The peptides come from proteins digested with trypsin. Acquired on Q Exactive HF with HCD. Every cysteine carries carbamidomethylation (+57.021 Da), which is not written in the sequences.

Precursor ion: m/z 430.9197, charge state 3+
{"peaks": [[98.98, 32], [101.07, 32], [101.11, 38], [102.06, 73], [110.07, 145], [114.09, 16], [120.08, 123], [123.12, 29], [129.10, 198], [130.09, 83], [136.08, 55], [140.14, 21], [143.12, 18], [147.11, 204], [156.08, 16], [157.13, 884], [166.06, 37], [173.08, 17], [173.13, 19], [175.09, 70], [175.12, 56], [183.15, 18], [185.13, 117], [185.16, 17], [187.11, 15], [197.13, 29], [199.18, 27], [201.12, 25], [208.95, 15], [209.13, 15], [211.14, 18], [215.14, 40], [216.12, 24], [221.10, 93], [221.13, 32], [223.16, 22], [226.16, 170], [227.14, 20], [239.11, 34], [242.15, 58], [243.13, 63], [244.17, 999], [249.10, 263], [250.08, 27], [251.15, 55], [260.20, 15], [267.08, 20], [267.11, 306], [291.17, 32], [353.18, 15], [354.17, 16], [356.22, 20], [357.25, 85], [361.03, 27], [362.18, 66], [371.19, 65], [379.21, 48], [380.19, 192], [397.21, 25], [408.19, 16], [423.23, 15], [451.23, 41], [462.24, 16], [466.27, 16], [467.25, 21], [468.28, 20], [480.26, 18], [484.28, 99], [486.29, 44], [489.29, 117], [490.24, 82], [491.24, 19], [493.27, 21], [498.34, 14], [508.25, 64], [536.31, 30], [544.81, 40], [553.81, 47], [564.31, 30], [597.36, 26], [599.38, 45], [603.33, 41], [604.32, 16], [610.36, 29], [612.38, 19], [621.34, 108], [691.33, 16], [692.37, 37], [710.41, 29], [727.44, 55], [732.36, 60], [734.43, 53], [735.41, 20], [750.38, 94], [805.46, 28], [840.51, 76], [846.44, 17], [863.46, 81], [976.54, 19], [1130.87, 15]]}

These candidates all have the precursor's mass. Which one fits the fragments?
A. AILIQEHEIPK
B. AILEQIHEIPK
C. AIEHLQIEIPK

(C)

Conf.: confident, 99%
Peaks accounted for: y2 at 244.17, a2 at 157.13, int. EH at 267.11, int. EH-H2O at 249.10, y1 at 147.11, y1-H2O at 129.10, int. IEH at 380.19, y2-H2O at 226.16, Imm-H at 110.07, b2 at 185.13, y8++ at 489.29, int. LQIE at 484.28, y3 at 357.25, y1-NH3 at 130.09, y7 at 840.51, Imm-E at 102.06, int. IEH-H2O at 362.18, int. QIE at 371.19, int. EHLQ at 508.25, int. IE at 243.13, int. LQ at 242.15, y6 at 727.44, int. HL at 251.15, int. HLQ at 379.21, y9++ at 553.81, y5 at 599.38, y4 at 486.29, b4 at 451.23, y9-H2O++ at 544.81, int. IE-CO at 215.14, Imm-K at 101.11, b6 at 692.37, int. EH-CO at 239.11, Imm-Q at 101.07, b5 at 564.31, y6-NH3 at 710.41, y10++ at 610.36, b7 at 805.46, int. HL-CO at 223.16, int. IEHL at 493.27, int. IEI at 356.22, y2-NH3 at 227.14, y4-H2O at 468.28, int. IP-CO at 183.15, int. IP at 211.14, int. QIE-H2O at 353.18